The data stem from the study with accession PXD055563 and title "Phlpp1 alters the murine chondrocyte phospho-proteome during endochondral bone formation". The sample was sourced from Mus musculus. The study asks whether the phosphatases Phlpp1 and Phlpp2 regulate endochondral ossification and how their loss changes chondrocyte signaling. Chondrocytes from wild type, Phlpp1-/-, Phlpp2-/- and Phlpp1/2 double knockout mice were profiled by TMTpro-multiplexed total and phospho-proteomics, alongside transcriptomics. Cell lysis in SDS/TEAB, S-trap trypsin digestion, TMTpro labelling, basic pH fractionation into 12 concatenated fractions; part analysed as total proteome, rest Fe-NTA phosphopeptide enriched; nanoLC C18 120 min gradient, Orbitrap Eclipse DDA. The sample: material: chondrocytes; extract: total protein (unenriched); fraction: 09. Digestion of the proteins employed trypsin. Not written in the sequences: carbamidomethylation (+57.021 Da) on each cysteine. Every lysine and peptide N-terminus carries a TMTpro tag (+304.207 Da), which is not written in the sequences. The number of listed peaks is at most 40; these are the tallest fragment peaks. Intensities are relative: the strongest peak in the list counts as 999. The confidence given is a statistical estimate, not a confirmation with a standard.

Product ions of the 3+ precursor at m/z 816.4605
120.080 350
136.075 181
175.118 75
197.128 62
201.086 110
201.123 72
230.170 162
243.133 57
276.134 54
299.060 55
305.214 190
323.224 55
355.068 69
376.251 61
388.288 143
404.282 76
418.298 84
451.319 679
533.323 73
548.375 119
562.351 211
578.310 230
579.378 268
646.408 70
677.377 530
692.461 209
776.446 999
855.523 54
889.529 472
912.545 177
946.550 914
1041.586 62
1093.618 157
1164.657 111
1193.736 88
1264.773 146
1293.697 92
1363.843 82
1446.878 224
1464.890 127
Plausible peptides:
* ASDVVLGFAELEGYLQK	firm
Calculated mass: 2446.3605 Da | Mass error: -0.3 ppm | Bonds covered: 15 of 16 | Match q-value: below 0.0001 | Protein: Galactose mutarotase (Galm, Q8K157) | Residues: 52-68 | Order not shown by the fragments: S2-D3
Annotated peaks:
120.080 350 imm F
136.075 181 imm Y
175.118 75 unknown
197.128 62 unknown
201.086 110 internal AE
201.123 72 unknown
230.170 162 unknown
243.133 57 internal EL
276.134 54 internal GFA
299.060 55 unknown
305.214 190 whole tag
323.224 55 unknown
355.068 69 unknown
376.251 61 b1
388.288 143 unknown
404.282 76 unknown
418.298 84 unknown
451.319 679 y1
533.323 73 unknown
548.375 119 unknown
562.351 211 y2-NH3
578.310 230 b3
579.378 268 y2
646.408 70 unknown
677.377 530 b4
692.461 209 y3
776.446 999 b5
855.523 54 y4
889.529 472 b6
912.545 177 y5
946.550 914 b7
1041.586 62 y6
1093.618 157 b8
1164.657 111 b9
1193.736 88 unknown
1264.773 146 unknown
1293.697 92 b10
1363.843 82 unknown
1446.878 224 unknown
1464.890 127 unknown